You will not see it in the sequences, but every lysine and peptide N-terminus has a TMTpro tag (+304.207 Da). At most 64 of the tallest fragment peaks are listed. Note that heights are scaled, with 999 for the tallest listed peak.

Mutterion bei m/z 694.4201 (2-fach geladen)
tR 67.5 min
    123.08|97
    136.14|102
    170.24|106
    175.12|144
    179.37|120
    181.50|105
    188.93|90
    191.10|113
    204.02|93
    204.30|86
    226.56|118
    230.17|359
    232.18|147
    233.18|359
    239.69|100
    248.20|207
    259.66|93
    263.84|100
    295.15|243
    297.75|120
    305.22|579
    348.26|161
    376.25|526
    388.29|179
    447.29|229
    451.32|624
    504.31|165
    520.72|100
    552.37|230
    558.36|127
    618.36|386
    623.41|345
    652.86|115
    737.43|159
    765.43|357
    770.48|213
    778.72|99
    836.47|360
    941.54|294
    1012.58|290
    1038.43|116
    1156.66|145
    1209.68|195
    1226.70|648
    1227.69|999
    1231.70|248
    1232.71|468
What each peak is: y1 +K (451.32); y2 +T (552.37); y3 +A (623.41); y4 +F (770.48); y6 +GN (941.54); y7 +A (1012.58); b1 +A (376.25); b2 +A (447.29); b3 +G (504.31); b4 +N (618.36); b5 +F (765.43); b6 +A (836.47); a1 (348.26); a5 (737.43); cleaved tag (305.22)
Proposed peptide: AAGNFATK 99%
PTMs: only the fixed ones
Formula: C50[13C]14H104N12[15N]4O17
Mass error: +10.1 ppm
Matched intensity: 44%
From protein: Afadin (Afdn, Q9QZQ1)
Protein positions: 51-58
Protein's organism: Mus musculus
Observed mass: 1386.826 Da
Order not fixed by the main ion series: none

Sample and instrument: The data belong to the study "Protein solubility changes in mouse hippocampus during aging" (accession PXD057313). Origin (species): Mus musculus. Hippocampal tissue fractions run on short gels, in-gel trypsin digestion, TMT18-plex labelling, pooled, basic pH RP fractionation, nano C18 90 min gradient LC-MS/MS on Orbitrap Exploris 480, data-dependent HCD. Sample conditions: run type: fraction series; material: hippocampus; fraction: 6. The protein sample was treated with trypsin for digestion. Instrument used: Orbitrap Exploris 480. Fragmentation used: HCD.